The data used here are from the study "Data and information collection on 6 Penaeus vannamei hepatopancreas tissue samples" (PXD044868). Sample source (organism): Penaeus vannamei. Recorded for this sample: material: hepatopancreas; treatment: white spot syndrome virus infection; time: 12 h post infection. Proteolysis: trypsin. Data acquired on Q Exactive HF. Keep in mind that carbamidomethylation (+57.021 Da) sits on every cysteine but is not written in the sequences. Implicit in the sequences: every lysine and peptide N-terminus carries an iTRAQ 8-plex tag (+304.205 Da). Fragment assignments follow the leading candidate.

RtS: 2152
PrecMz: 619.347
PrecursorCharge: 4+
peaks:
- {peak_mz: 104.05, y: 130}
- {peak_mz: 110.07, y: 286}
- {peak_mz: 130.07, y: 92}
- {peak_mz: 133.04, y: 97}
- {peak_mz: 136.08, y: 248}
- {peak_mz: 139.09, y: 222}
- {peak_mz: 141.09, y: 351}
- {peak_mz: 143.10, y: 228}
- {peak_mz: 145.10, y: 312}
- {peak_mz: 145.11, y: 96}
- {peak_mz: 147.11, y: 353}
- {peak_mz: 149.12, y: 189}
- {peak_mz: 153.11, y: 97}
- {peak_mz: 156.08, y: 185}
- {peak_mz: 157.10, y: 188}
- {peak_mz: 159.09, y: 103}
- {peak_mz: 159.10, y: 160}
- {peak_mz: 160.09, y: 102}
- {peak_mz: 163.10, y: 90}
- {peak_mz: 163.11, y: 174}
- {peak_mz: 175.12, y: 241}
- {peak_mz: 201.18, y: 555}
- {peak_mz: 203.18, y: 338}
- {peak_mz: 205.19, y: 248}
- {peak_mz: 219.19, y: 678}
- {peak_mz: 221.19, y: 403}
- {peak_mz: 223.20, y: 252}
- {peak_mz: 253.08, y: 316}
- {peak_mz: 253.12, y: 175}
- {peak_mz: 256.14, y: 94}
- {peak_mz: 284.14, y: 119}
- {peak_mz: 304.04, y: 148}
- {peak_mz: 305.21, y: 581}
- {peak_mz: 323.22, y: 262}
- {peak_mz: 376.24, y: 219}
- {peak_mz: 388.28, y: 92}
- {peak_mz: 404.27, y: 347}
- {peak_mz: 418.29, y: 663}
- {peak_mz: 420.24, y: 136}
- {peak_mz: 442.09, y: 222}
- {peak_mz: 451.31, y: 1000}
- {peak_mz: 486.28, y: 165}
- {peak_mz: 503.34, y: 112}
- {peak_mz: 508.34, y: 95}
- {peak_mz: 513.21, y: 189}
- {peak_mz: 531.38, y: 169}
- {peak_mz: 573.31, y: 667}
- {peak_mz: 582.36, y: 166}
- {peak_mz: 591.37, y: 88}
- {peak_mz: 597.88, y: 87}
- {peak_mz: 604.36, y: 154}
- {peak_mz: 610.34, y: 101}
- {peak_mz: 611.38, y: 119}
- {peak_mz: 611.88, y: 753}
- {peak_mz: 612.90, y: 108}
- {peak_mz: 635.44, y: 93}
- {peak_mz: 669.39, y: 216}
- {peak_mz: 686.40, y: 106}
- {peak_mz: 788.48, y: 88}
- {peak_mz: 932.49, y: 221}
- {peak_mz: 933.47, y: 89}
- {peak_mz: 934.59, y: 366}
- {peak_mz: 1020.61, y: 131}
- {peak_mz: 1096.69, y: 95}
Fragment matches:
m/z 451.31: y1 +K
m/z 582.36: y2 +M
m/z 669.39: y3 +S
m/z 404.27: b1 +V
m/z 503.34: b2 +V
m/z 611.88: b6^2
m/z 104.05: M immonium
m/z 159.09: W immonium
m/z 305.21: tag ion
Proposed peptide: VVESAKPWNDASMK
Estimated confidence: 65%
Could also be: none
Measured neutral mass: 2473.359 Da